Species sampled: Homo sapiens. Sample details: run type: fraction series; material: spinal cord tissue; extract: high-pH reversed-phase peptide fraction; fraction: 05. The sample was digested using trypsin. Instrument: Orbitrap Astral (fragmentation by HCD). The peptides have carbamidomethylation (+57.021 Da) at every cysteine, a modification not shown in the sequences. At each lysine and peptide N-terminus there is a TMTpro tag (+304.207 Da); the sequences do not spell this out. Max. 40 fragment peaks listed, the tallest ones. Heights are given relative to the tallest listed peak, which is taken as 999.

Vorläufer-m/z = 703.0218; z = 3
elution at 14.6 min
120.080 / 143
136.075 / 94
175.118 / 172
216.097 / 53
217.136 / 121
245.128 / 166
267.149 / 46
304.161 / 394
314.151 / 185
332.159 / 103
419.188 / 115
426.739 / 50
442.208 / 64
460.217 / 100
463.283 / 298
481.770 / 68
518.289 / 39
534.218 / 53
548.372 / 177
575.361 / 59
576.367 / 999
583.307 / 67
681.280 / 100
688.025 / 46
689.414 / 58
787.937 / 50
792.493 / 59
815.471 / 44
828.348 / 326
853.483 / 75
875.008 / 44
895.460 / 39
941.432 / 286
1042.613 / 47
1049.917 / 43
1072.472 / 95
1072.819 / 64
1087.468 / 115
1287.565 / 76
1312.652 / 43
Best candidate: TGIPFSQMIFFDDER
Certainty: very high, 99%
Calculated monoisotopic mass: 2106.0417 Da
Mass error: +0.9 ppm
Explained intensity: 74%
Backbone bonds with an ion: 11 of 14
Taxon: Homo sapiens
Order not shown by the fragments: T1-G2, P4-F5, S6-Q7
Peak labels:
- immonium F, 120.080
- y1, 175.118
- int SQ, 216.097
- int PF, 245.128
- y2, 304.161
- int PFS-H2O, 314.151
- int PFS, 332.159
- y3, 419.188
- int PFSQ, 460.217
- b2, 463.283
- y4, 534.218
- a3, 548.372
- b3, 576.367
- y5, 681.280
- y6, 828.348
- y7, 941.432
- y8, 1072.472
- y10, 1287.565